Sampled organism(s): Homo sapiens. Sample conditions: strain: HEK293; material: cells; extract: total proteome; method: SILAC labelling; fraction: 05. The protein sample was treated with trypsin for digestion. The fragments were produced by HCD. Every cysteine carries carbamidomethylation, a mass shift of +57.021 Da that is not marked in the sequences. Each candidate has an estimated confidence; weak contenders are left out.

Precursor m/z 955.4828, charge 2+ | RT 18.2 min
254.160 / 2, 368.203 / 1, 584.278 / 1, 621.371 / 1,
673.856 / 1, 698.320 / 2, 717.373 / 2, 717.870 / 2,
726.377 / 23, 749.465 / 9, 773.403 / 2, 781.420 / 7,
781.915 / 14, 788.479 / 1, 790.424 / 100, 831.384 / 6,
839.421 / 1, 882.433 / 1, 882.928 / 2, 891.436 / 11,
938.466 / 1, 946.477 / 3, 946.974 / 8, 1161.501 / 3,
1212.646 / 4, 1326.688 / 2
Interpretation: SQDPRNPHNDRFVLSK (highly likely)
Mods: none | Molecular formula: C81H128N28O26 | Calculated monoisotopic mass: 1908.9555 Da | Intensity explained: 76% | Organism: Homo sapiens | Measured neutral mass: 1908.951 Da
Matched peaks:
254.160  internal-PR
368.203  internal-PRN
584.278  b5
698.320  b6
749.465  y6
781.420  y13-H2O++
781.915  y13-NH3++
790.424  y13++
839.421  y14-NH3++
882.433  b15++
882.928  b15++ isotope
946.477  prec-H2O++
946.974  prec-NH3++
1161.501  b10
1212.646  y10
1326.688  y11